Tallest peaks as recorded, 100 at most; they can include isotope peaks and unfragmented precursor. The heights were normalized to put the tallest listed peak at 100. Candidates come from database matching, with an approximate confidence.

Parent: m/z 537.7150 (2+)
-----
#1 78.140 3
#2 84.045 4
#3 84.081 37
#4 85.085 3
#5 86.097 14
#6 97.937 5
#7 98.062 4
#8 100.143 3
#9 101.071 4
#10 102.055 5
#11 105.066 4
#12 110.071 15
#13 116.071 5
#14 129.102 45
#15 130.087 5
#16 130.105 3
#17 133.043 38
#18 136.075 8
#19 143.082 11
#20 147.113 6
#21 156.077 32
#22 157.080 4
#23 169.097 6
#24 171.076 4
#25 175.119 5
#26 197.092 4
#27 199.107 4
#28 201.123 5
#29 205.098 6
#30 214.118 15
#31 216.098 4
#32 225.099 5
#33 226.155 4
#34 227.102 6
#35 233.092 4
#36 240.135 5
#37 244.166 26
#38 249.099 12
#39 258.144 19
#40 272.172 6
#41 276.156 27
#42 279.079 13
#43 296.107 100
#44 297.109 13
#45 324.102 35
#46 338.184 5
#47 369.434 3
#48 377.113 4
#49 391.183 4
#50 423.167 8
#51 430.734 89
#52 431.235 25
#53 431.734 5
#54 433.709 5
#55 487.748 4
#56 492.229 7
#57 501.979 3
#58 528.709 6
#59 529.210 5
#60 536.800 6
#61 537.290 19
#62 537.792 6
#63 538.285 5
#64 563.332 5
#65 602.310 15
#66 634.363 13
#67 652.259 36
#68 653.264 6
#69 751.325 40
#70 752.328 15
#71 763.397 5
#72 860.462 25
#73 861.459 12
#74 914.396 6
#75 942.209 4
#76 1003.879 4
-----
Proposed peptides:
1) C(cam)YVC(cam)TDEK [99%]
Modifications: carbamidomethylation on C1 and carbamidomethylation on C4
Error: -0.3 ppm
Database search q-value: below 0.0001
Source protein: Uncharacterized protein (NEMVEDRAFT_v1g200173, A7RPI9)
Taxon: Nematostella vectensis
Peak labels: 296.107 [a2], 129.102 [y1-H2O], 751.325 [y6], 133.043 [a1], 84.081 [Imm-K-NH3], 652.259 [y5], 324.102 [b2], 276.156 [y2], 258.144 [y2-H2O], 752.328 [y6 M+1], 297.109 [a2 M+1], 423.167 [b3], 136.075 [Imm-Y], 492.229 [y4], 147.113 [y1], 653.264 [y5 M+1], 914.396 [y7], 528.709 [p-H2O^2+], 529.210 [p-H2O^2+ M+1], 130.087 [y1-NH3], 102.055 [Imm-E], 84.045 [Imm-E-H2O], 391.183 [y3], 377.113 [internal C(cam)TD], 130.105 [y1-H2O M+1], 85.085 [Imm-K-NH3 M+1]

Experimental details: This one is from Nematostella vectensis. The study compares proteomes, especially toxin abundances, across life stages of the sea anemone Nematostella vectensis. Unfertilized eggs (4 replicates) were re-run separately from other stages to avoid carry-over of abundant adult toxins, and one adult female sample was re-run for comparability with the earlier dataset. The sample was digested using trypsin. These are HCD spectra acquired on Q Exactive.